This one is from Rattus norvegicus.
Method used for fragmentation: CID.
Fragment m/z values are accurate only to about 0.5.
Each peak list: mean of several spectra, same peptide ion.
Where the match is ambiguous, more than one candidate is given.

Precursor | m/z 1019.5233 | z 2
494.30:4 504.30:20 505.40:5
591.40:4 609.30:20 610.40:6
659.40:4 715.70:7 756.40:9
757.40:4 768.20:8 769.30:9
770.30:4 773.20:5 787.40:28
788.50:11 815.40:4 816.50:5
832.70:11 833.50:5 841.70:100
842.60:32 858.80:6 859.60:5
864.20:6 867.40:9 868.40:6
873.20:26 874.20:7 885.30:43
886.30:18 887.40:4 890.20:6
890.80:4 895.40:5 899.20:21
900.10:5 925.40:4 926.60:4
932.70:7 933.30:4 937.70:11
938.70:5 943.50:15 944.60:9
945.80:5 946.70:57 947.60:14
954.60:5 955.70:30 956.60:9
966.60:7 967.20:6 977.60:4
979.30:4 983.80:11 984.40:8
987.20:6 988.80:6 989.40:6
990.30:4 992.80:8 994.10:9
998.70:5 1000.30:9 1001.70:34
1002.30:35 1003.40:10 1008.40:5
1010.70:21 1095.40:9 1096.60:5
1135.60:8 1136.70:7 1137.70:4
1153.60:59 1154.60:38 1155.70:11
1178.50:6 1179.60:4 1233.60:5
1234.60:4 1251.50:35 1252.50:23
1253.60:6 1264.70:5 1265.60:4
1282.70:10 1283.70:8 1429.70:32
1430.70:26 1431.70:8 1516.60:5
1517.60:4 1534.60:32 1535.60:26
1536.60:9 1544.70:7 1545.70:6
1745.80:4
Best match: LQDHDFEPLRPGEPIFK
Confidence: 99%
Elemental formula: C94H140N24O27
Cleavages seen: 10 of 16
Species: Rattus norvegicus
Peak identities:
ion	m/z
b4	494.30
y4	504.30
y4 13C	505.40
b5	609.30
b5 13C	610.40
b6	756.40
b6 13C	757.40
y7-H2O	769.30
y7	787.40
y7 13C	788.50
y14^2+	841.70
b7-H2O	867.40
b7	885.30
b7 13C	886.30
y15^2+	899.20
y8-H2O	925.40
y8	943.50
y8 13C	944.60
b16^2+	946.70
prec-H2O^2+	1010.70
b9	1095.40
b9 13C	1096.60
y10-H2O	1135.60
y10	1153.60
y10 13C	1154.60
b10-H2O	1233.60
b10	1251.50
b10 13C	1252.50
y11-H2O	1264.70
y11	1282.70
y11 13C	1283.70
y12	1429.70
y12 13C	1430.70
b13-H2O	1516.60
b13	1534.60
b13 13C	1535.60
y13	1544.70
y13 13C	1545.70